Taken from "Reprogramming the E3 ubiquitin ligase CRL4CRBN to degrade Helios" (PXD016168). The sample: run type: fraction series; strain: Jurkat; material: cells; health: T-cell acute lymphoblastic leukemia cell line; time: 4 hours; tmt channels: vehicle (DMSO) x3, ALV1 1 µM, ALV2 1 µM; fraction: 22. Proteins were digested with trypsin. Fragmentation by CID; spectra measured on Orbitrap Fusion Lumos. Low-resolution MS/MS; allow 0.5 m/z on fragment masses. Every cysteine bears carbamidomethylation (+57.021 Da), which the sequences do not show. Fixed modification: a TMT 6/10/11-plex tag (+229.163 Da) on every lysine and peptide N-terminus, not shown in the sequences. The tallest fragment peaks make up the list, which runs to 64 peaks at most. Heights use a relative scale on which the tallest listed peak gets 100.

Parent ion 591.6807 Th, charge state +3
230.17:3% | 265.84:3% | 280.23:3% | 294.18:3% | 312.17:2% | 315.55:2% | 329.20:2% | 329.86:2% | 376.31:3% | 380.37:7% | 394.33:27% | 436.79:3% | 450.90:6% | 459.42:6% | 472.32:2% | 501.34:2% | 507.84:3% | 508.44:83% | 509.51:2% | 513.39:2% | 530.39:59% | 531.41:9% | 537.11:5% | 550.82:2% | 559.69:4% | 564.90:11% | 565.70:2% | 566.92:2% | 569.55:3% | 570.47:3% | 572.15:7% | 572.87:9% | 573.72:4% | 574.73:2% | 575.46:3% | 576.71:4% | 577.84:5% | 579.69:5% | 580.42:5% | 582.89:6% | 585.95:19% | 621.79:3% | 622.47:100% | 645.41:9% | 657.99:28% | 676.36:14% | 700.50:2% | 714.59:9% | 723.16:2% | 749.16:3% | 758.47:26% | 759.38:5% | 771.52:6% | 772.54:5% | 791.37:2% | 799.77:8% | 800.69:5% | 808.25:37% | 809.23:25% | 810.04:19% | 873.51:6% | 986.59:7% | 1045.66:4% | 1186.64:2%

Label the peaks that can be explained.
459.42	y4
230.17	y4++
530.39	y5
265.84	y5++
645.41	y6
758.47	y7
873.51	y8
986.59	y9
1186.64	y11
329.86	b2++
394.33	b3++
450.90	b4++
508.44	b5++
564.90	b6++
622.47	b7++
657.99	b8++
714.59	b9++
771.52	b10++
329.20	y3-NH3
513.39	y5-NH3
585.95	precursor-H2O+++
531.41	y5 M+1
759.38	y7 M+1

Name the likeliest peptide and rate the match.
1. KAELDIDALNGR	99%

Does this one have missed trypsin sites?
After K1; 1 in total.

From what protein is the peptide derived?
Chromodomain-helicase-DNA-binding protein 7 (CHD7, Q9P2D1), residues 1537 to 1548.

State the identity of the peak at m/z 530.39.
That peak, m/z 530.39, is y5: the last 5 residues (ALNGR), charge 1+.

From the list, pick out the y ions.
y4, y5, y6, y7, y8, y9 and y11.